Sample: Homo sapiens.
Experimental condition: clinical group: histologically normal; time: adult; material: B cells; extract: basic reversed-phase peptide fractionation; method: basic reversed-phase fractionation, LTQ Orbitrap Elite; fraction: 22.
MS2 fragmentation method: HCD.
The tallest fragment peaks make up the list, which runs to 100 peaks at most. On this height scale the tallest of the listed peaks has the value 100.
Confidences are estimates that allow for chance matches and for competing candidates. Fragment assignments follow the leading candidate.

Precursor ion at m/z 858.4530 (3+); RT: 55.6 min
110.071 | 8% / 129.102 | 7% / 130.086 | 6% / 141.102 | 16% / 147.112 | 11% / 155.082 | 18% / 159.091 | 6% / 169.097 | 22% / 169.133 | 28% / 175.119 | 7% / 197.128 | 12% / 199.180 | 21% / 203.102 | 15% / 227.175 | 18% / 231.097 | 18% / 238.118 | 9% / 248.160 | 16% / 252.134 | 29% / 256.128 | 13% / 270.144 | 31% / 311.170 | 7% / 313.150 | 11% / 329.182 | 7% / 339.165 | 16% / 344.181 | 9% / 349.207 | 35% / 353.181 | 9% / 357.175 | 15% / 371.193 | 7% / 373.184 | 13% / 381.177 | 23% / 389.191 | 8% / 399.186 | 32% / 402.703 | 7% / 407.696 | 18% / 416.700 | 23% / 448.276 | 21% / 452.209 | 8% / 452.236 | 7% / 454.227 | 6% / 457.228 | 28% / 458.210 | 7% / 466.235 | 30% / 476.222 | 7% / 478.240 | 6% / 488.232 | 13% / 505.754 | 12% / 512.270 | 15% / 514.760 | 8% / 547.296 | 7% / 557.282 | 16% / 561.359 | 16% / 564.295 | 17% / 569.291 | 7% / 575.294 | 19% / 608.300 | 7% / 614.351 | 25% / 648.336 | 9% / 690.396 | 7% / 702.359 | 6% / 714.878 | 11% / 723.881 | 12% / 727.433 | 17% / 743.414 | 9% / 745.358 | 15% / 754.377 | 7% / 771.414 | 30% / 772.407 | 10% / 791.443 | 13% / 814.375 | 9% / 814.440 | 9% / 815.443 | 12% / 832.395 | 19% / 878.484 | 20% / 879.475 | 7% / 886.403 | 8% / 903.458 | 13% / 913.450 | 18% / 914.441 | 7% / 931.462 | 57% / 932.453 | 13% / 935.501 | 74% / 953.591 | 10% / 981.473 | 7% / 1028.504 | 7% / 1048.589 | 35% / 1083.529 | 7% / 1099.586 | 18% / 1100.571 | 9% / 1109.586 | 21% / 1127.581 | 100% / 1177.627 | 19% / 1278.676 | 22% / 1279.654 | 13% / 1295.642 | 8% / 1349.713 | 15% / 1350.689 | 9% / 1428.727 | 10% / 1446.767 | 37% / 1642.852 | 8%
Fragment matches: y1 +K at 147.11 | y2 +T at 248.16 | y3 +T at 349.21 | y4 +V at 448.28 | y5 +L at 561.36 | y6 +E at 690.40 | y7 +T at 791.44 | y8 +S at 878.48 | y9 +G at 935.50 | y10 +L at 1048.59 | y11 +E at 1177.63 | y12 +T at 1278.68 | y13 +A at 1349.71 | y14 +P at 1446.77 | y14 2+ at 723.88 | b2 +PG at 155.08 | b3 +T at 256.13 | b4 +T at 357.18 | b5 +P at 454.23 | b7 +PG at 608.30 | b8 +H at 745.36 | b8 2+ at 373.18 | b9 +S at 832.40 | b9 2+ at 416.70 | b10 +V at 931.46 | b10 2+ at 466.24 | b11 +P at 1028.50 | b11 2+ at 514.76 | b12 +V at 1127.58 | b12 2+ at 564.30 | b14 2+ +PA at 648.34 | y1-H2O at 129.10 | y1-NH3 at 130.09 | y14-H2O 2+ at 714.88 | y22-NH3 2+ at 1100.57 | b3-H2O at 238.12 | b4-H2O at 339.17 | b9-H2O at 814.38 | b9-H2O 2+ at 407.70 | b10-H2O at 913.45 | b10-H2O 2+ at 457.23 | b11-H2O 2+ at 505.75 | b16-H2O 2+ at 754.38 | a4 at 329.18 | a12 at 1099.59 | internal PA-CO at 141.10 | internal PA at 169.10 | internal VP-CO at 169.13 | internal VP at 197.13 | internal TT at 203.10 | internal TE at 231.10 | internal PPG at 252.13 | internal PAT at 270.14 | internal TEL at 344.18 | internal TPPG at 353.18 | internal PPGH at 389.19 | internal PATE at 399.19 | internal PPGHS at 476.22 | internal PGHSV at 478.24 | internal PATEL at 512.27 | internal PATELG at 569.29 | internal PPGHSV at 575.29 | H immonium at 110.07
Candidates:
* PGTTPPGHSVPVPATELGSTELVTTK | high, 99%
PTMs: none
Chemical formula: C113H185N29O39
Error: -0.5 ppm
Matched intensity: 74%
From protein: Tumor necrosis factor receptor superfamily member 13C (TNFRSF13C, Q96RJ3)
Residues: 152-177
Taxon: Homo sapiens
Order not shown by the fragments: P1-G2, P6-G7